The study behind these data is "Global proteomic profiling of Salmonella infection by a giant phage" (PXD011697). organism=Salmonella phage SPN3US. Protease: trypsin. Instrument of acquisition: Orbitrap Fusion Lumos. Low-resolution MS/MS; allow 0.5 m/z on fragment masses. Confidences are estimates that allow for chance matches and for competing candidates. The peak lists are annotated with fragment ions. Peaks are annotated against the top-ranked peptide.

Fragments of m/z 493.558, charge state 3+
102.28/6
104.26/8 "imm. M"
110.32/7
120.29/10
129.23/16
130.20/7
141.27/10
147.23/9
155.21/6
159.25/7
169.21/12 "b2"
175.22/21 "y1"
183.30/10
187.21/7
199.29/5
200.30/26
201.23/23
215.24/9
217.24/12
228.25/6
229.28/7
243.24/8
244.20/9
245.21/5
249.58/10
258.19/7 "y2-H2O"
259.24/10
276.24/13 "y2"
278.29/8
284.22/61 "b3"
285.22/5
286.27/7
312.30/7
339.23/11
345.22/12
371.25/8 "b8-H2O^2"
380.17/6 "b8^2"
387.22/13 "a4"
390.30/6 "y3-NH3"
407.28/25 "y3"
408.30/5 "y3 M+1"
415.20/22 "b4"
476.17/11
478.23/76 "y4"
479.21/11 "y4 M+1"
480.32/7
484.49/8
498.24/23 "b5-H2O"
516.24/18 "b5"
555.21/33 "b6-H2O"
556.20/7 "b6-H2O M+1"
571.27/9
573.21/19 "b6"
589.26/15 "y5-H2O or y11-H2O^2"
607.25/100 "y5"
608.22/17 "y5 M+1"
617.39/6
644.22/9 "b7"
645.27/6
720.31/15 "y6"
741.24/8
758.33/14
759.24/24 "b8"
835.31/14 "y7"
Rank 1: (+26.02)-AADMTGADIEAMTR
Confidence: fairly high
Modified residues: an acetaldehyde adduct on the N-terminus; Intensity explained: 63%; Measured neutral mass: 1477.652 Da